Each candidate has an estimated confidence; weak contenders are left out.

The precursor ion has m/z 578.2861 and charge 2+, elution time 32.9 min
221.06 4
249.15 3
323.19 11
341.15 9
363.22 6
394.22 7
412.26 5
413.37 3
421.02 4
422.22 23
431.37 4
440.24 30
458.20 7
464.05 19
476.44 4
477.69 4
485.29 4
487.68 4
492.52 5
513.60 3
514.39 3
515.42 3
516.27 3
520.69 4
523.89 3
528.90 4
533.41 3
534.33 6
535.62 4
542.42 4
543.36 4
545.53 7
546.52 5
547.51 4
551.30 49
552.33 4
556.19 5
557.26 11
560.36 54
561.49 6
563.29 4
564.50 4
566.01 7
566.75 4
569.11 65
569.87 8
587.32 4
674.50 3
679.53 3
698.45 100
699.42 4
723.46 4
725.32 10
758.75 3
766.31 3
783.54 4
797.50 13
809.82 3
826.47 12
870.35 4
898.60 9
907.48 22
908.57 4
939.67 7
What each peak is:
mz,ion
363.22,y3
464.05,y4
551.30,y5
698.45,y6
797.50,y7
898.60,y8
458.20,b5
534.33,y5-NH3
341.15,b4-H2O
440.24,b5-H2O
587.32,b6-H2O
569.11,prec-H2O++
552.33,y5 13C
699.42,y6 13C
Plausible peptides: {"EGATVFSTSTR": 0.98}
PTMs: none
Formula: C48H78N14O19
Intensity explained: 50%
Bonds covered: 6 of 10
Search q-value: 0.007
Neutral mass: 1154.558 Da
Order not fixed by the main ion series: E1-A3, S9-R11

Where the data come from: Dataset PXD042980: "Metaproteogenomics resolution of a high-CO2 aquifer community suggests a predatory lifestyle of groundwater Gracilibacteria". The digestion used trypsin. Spectra were acquired by CID fragmentation; the instrument was LTQ Orbitrap Elite. Fragment tolerance: 0.5 m/z.